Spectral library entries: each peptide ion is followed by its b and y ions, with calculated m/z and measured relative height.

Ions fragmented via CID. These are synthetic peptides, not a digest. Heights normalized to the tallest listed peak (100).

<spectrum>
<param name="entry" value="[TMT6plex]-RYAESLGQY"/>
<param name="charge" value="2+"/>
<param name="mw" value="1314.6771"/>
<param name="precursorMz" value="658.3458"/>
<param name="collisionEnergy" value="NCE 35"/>
<MZ>310.140 367.161 375.211 386.271 418.727 475.269 480.245 503.780 549.335 567.277 620.372 696.320 749.414 767.357 836.446 930.420 949.530 1006.552 1134.610</MZ>
<i>5.6 3.3 11.1 8.9 12.2 16.7 4.4 27.8 3.3 100.0 7.8 1.1 21.1 13.3 7.8 1.1 16.7 27.8 7.8</i>
<annotation>"y_2" "y_3" "b_4^2" "b_1" "b_5^2" "b_6^2" "y_4" "b_7^2" "b_2" "y_5" "b_3" "y_6" "b_4" "y_7" "b_5" "y_8" "b_6" "b_7" "b_8"</annotation>
</spectrum>

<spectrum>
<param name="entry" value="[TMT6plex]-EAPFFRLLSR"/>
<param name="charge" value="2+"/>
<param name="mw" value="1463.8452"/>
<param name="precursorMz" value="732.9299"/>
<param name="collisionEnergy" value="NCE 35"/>
<MZ>359.213 375.235 430.250 488.319 489.274 518.309 545.816 553.827 602.358 644.420 645.874 674.371 791.489 821.440 977.541 1035.610 1090.625 1106.647 1203.709 1290.741</MZ>
<i>21.0 2.0 12.0 6.0 6.0 4.0 8.0 100.0 9.0 2.0 12.0 4.0 1.0 2.0 3.0 7.0 3.0 20.0 2.0 10.0</i>
<annotation>"b_1" "y_3" "b_2" "y_4" "b_6^2" "y_8^2" "b_7^2" "y_9^2" "b_8^2" "y_5" "b_9^2" "b_4" "y_6" "b_5" "b_6" "y_8" "b_7" "y_9" "b_8" "b_9"</annotation>
</spectrum>

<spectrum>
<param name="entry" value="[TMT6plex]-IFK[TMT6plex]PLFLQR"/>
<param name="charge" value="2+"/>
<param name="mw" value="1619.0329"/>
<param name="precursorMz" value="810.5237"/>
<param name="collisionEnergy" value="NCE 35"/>
<MZ>303.178 343.254 416.262 472.820 490.323 529.362 563.330 565.866 602.897 639.400 659.439 676.414 723.468 773.467 847.581 1057.717 1130.725 1204.786 1277.793 1317.870 1445.928</MZ>
<i>4.0 28.0 8.0 4.0 14.0 11.0 9.0 11.0 38.0 57.0 36.0 3.0 48.0 100.0 66.0 11.0 29.0 13.0 72.0 14.0 45.0</i>
<annotation>"y_2" "b_1" "y_3" "b_4^2" "b_2" "b_5^2" "y_4" "y_7^2" "b_6^2" "y_8^2" "b_7^2" "y_5" "b_8^2" "y_6" "b_3" "b_5" "y_7" "b_6" "y_8" "b_7" "b_8"</annotation>
</spectrum>

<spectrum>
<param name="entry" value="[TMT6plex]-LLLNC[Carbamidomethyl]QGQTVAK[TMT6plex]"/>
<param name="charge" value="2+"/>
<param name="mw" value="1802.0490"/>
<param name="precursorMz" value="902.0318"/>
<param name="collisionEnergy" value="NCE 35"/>
<MZ>343.254 376.276 447.313 456.338 546.381 560.803 569.422 617.824 647.429 674.366 683.465 730.908 775.488 832.509 843.496 960.568 971.555 1028.576 1120.598 1156.635 1234.641 1257.682 1347.725 1356.751 1427.788 1460.809</MZ>
<i>53.7 58.9 75.8 74.8 25.3 3.2 62.1 11.6 42.1 9.5 50.5 7.4 14.7 62.1 30.5 27.4 34.7 16.8 64.2 33.7 100.0 26.3 60.0 34.7 37.9 45.3</i>
<annotation>"b_1" "y_1" "y_2" "b_2" "y_3" "y_8^2" "b_3" "y_9^2" "y_4" "y_10^2" "b_4" "y_11^2" "y_5" "y_6" "b_5" "y_7" "b_6" "b_7" "y_8" "b_8" "y_9" "b_9" "y_10" "b_10" "b_11" "y_11"</annotation>
</spectrum>

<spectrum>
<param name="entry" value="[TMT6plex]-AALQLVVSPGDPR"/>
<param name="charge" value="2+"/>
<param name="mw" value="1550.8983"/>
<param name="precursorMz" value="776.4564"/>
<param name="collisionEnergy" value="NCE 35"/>
<MZ>272.172 372.244 485.328 541.273 613.387 628.305 726.471 727.373 825.540 826.442 924.608 939.526 1011.640 1067.584 1251.706 1280.741</MZ>
<i>64.0 2.0 2.0 2.0 5.0 2.0 7.0 4.0 12.0 5.0 20.0 1.0 19.0 1.0 1.0 100.0</i>
<annotation>"y_2" "b_2" "b_3" "y_5" "b_4" "y_6" "b_5" "y_7" "b_6" "y_8" "b_7" "y_9" "b_8" "y_10" "y_12" "b_11"</annotation>
</spectrum>